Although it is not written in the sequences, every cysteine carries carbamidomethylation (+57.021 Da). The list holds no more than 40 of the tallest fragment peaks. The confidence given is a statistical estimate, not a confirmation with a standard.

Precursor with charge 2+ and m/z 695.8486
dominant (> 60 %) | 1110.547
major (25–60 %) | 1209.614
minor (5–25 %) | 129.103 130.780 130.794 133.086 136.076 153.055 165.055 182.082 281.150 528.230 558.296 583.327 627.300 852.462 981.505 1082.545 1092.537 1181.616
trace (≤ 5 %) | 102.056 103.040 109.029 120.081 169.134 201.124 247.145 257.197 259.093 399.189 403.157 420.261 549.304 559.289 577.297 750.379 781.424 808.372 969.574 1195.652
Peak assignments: [(182.082, "y1 +Y"), (281.150, "y2 +V"), (808.372, "y7"), (257.197, "b2 +KK"), (420.261, "b3 +Y"), (583.327, "b4 +Y"), (781.424, "b6 +PT"), (852.462, "b7 +A"), (981.505, "b8 +E"), (1110.547, "b9 +E"), (1209.614, "b10 +V"), (1092.537, "b9-H2O"), (1181.616, "a10"), (259.093, "internal-EE"), (399.189, "internal-PTAE"), (528.230, "internal-PTAEE"), (627.300, "internal-PTAEEV"), (102.056, "immonium E"), (136.076, "immonium Y")]
Candidates: {"KKYYPTAEEVY": 0.99}
Calculated monoisotopic mass: 1389.6816 Da | Precursor error: +0.7 ppm | Intensity explained: 72% | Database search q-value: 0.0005 | Stretches of unproven order: P5-T6

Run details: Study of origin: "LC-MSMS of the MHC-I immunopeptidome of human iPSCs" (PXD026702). Sample from Homo sapiens. No protease digestion was performed before the peptides were measured. For these measurements the instrument was Q Exactive HF.